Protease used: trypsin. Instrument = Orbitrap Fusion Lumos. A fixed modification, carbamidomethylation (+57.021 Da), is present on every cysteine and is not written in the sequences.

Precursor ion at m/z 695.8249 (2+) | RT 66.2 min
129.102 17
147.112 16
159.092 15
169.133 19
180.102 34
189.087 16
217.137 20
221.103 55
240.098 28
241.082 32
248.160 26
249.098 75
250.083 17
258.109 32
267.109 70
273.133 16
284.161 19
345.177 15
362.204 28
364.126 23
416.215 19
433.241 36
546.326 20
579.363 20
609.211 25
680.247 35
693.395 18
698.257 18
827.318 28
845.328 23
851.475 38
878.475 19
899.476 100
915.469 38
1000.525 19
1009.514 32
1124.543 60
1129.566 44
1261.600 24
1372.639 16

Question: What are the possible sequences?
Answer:
1) EHN[+0.9840]MNAFLANTK (99%)

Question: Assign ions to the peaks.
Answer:
y1-H2O	129.102
y1	147.112
y2	248.160
b2-H2O	249.098
b2	267.109
y3-NH3	345.177
y3	362.204
b3-H2O	364.126
y4-NH3	416.215
y4	433.241
y5	546.326
b5-H2O	609.211
b6-H2O	680.247
y6	693.395
b6	698.257
b7-H2O	827.318
b7	845.328
y8	878.475
y9	1009.514
y10	1124.543
y11	1261.600

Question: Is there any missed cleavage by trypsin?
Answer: Missed cleavages: none.